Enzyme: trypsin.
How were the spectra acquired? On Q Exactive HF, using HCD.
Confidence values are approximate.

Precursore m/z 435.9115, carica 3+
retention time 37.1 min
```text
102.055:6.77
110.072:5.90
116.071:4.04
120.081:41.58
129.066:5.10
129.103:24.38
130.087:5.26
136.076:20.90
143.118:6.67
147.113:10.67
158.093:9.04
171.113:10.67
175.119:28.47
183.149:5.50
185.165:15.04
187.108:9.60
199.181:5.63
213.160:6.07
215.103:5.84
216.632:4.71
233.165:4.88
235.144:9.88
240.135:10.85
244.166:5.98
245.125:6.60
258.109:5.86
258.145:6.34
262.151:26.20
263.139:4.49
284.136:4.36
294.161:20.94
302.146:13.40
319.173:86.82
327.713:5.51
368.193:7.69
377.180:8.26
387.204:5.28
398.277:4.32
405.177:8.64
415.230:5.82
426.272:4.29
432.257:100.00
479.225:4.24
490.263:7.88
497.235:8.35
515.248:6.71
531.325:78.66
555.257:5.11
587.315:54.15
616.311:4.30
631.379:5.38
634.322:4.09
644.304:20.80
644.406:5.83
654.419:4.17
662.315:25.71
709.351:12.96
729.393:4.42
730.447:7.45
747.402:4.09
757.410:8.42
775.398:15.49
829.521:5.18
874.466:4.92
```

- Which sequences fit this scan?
  * EKGAEFIVLGSR - secure, 99%

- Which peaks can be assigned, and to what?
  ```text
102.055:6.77 a1
110.072:5.90 ?
116.071:4.04 ?
120.081:41.58 immonium F
129.066:5.10 GA internal
129.103:24.38 ?
130.087:5.26 ?
136.076:20.90 ?
143.118:6.67 LG-CO internal
147.113:10.67 ?
158.093:9.04 y1-NH3
171.113:10.67 LG internal
175.119:28.47 y1
183.149:5.50 ?
185.165:15.04 IV-CO internal
187.108:9.60 ?
199.181:5.63 ?
213.160:6.07 IV internal
215.103:5.84 ?
216.632:4.71 y4(2+)
233.165:4.88 ?
235.144:9.88 ?
240.135:10.85 b2-H2O
244.166:5.98 ?
245.125:6.60 y2-NH3
258.109:5.86 GAE internal
258.145:6.34 b2
262.151:26.20 y2
263.139:4.49 ?
284.136:4.36 ?
294.161:20.94 ?
302.146:13.40 y3-NH3
319.173:86.82 y3
327.713:5.51 ?
368.193:7.69 b4-H2O
377.180:8.26 ?
387.204:5.28 ?
398.277:4.32 ?
405.177:8.64 GAEF internal
415.230:5.82 y4-NH3
426.272:4.29 ?
432.257:100.00 y4
479.225:4.24 ?
490.263:7.88 ?
497.235:8.35 b5-H2O
515.248:6.71 b5
531.325:78.66 y5
555.257:5.11 ?
587.315:54.15 ?
616.311:4.30 ?
631.379:5.38 ?
634.322:4.09 a6
644.304:20.80 b6-H2O
644.406:5.83 y6
654.419:4.17 ?
662.315:25.71 b6
709.351:12.96 ?
729.393:4.42 ?
730.447:7.45 ?
747.402:4.09 a7
757.410:8.42 ?
775.398:15.49 b7
829.521:5.18 ?
874.466:4.92 b8
```

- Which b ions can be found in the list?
  b2, b5, b6, b7 and b8.

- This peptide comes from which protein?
  Uncharacterized protein LOC116304096 (LOC116304096, A0A6P8IR66, Actinia tenebrosa), residues 113 to 124.